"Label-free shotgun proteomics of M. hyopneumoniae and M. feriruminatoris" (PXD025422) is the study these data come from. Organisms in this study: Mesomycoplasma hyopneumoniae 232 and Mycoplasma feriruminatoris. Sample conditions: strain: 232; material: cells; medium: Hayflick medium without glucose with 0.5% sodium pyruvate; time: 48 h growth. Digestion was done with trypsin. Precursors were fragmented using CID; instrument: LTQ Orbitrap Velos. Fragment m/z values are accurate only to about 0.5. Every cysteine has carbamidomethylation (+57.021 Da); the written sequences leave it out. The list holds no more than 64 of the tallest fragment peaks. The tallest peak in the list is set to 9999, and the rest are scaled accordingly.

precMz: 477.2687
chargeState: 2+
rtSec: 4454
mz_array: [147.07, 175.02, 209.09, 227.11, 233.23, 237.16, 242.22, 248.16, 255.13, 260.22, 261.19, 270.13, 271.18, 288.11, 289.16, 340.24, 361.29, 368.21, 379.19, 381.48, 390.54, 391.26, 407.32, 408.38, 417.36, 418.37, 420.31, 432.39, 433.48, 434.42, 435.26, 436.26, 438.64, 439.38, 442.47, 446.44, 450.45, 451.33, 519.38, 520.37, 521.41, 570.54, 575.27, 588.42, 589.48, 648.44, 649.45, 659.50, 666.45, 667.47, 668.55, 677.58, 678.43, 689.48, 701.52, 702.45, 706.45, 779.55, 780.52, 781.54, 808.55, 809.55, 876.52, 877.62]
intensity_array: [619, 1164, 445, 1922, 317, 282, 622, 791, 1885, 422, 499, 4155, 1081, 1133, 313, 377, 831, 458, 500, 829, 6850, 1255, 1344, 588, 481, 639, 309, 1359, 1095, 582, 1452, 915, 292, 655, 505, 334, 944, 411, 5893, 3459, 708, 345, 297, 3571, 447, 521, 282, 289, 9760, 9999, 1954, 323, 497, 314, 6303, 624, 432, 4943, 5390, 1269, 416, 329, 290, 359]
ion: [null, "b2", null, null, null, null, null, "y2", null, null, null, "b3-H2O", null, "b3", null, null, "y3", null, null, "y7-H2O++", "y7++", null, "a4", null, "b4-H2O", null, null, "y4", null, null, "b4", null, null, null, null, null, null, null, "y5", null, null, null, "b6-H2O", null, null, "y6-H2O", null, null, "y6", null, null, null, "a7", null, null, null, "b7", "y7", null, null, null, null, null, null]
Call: SSLFSALTK
Confidence: 0.99
PTMs: none
Precursor mass error: -0.1 ppm
Matched intensity: 44%
Cleavages seen: 6 of 8
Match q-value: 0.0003
Organism: Mesomycoplasma hyopneumoniae
Observed mass: 952.523 Da